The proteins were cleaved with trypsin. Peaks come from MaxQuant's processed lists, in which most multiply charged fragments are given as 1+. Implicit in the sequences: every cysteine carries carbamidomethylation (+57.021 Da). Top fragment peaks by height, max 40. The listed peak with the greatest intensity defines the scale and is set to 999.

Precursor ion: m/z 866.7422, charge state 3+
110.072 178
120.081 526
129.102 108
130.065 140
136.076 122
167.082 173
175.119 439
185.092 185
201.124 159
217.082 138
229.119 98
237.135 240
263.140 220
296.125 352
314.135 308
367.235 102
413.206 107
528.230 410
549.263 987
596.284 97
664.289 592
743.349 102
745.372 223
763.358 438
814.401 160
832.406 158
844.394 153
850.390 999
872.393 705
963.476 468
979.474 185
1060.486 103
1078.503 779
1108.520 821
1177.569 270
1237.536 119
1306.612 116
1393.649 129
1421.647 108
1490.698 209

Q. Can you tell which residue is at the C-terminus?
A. Residue: arginine (R).

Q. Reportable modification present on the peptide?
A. No modification to report.

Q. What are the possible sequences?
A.
1. VHPPAGWSFEPSEVDLSVDGTTDR [0.99]

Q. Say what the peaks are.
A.
| m/z | ion |
|---|---|
| 850.39 | y(8) |
| 549.26 | y(5) |
| 1108.52 | b(10) |
| 1078.50 | y(10) |
| 664.29 | y(6) |
| 120.08 | imm. F |
| 963.48 | y(9) |
| 175.12 | y(1) |
| 763.36 | y(7) |
| 528.23 | internal-PSEVD |
| 296.13 | internal-EPS-H2O |
| 314.14 | internal-EPS |
| 1177.57 | y(11) |
| 237.14 | b(2) |
| 745.37 | b(7) |
| 1490.70 | y(14) |
| 979.47 | b(9) |
| 185.09 | internal-PS |
| 110.07 | imm. H |
| 167.08 | internal-PS-H2O |
| 814.40 | b(8)-H2O |
| 201.12 | internal-LS |
| 832.41 | b(8) |
| 217.08 | internal-SE |
| 1393.65 | y(13) |
| 1306.61 | y(12) |
| 1421.65 | b(13) |
| 413.21 | internal-PSEV |
| 1060.49 | y(10)-H2O |
| 229.12 | internal-EV |
| 596.28 | internal-PPAGWS |

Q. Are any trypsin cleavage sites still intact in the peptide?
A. No, none.

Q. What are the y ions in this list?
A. y1, y5, y6, y7, y8, y9, y10, y11, y12, y13 and y14.

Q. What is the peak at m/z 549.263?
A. The peak at m/z 549.263 is the ion y(5), which here means the last 5 residues (GTTDR), charge 1+.